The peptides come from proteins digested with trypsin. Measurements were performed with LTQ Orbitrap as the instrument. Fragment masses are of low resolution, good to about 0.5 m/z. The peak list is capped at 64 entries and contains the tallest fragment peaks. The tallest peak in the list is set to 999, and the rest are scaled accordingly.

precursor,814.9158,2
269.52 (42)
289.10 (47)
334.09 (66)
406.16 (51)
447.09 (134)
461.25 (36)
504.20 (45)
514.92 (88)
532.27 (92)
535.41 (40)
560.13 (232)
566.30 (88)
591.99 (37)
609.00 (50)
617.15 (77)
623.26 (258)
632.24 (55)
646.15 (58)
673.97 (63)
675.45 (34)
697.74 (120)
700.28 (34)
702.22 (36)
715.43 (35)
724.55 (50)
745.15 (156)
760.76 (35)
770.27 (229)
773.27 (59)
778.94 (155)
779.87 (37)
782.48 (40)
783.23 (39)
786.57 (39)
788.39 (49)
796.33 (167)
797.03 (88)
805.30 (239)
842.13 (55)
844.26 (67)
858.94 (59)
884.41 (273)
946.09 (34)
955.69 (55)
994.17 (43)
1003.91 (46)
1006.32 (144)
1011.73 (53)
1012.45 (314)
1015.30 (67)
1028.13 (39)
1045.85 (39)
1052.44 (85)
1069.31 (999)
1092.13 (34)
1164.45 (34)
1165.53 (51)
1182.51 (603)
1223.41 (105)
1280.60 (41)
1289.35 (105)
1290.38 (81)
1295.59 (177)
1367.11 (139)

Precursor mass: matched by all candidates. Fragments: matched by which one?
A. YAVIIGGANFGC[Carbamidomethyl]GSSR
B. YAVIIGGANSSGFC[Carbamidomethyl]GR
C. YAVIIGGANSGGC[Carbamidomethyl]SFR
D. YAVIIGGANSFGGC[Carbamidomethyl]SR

A (YAVIIGGANFGC[Carbamidomethyl]GSSR). Matches (b and y ions) = 22 for A, 17 for B, 18 for C and 17 for D.

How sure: firm
Annotation: 334.09 b3, 406.16 y4, 447.09 b4, 532.27 a5, 560.13 b5, 566.30 y5, 617.15 b6, 623.26 y6, 697.74 y14++, 745.15 b8, 770.27 y7, 884.41 y8, 1006.32 b10, 1012.45 y10, 1052.44 y11-NH3, 1069.31 y11, 1164.45 y12-H2O, 1165.53 y12-NH3, 1182.51 y12, 1223.41 b12, 1280.60 b13, 1295.59 y13